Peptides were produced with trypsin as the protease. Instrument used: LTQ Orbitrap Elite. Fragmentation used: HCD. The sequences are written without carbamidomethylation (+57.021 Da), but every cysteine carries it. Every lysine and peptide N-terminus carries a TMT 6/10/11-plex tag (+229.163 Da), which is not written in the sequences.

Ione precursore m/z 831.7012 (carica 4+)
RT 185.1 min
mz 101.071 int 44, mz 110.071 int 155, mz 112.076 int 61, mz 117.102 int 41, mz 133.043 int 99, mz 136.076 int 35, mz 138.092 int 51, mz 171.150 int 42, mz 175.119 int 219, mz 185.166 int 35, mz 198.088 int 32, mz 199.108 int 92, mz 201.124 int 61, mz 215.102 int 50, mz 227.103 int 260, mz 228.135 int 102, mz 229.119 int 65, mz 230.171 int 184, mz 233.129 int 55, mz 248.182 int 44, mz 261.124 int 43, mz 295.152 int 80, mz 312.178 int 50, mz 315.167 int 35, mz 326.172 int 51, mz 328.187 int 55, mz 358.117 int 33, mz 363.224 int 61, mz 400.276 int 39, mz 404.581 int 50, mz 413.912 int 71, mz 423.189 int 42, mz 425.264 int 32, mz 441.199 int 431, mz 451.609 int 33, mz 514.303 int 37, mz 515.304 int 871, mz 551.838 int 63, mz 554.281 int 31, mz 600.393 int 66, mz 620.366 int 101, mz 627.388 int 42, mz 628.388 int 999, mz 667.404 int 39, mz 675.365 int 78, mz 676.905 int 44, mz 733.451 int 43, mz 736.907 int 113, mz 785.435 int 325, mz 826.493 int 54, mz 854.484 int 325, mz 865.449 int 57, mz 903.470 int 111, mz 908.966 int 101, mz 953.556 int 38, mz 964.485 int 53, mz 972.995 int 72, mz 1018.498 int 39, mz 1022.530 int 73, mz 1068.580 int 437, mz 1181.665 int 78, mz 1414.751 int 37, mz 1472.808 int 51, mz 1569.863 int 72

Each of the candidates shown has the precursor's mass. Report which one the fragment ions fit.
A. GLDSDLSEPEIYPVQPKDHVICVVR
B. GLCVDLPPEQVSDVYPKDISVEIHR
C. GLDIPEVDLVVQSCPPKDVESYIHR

C, GLDIPEVDLVVQSCPPKDVESYIHR. In terms of matched b and y ions, the counts are 3 for A, 4 for B and 21 for C.

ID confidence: 0.99
Fragment matches: immonium Q = 101.071; immonium H = 110.071; immonium C(cam) = 133.043; immonium Y = 136.076; y1 = 175.119; int(PE-CO) = 199.108; int(LD-CO) = 201.124; int(VD) = 215.102; int(PE) = 227.103; int(VQ) = 228.135; int(LD) = 229.119; intact tag = 230.171; y2-NH3 = 295.152; y2 = 312.178; int(VQS) = 315.167; int(DIP) = 326.172; int(VDL) = 328.187; b2 = 400.276; y3 = 425.264; int(PEVD) = 441.199; b3 = 515.304; int(PEVDL) = 554.281; a4 = 600.393; b4 = 628.388; int(PPKD) = 667.404; y5 = 675.365; y10(2+) = 736.907; y11(2+) = 785.435; a6 = 826.493; b6 = 854.484; y12(2+) = 865.449; y7 = 903.470; y13(2+) = 908.966; b7 = 953.556; y14-NH3(2+) = 964.485; y14(2+) = 972.995; y8 = 1018.498; y15(2+) = 1022.530; b8 = 1068.580; b9 = 1181.665; y10 = 1472.808; y11 = 1569.863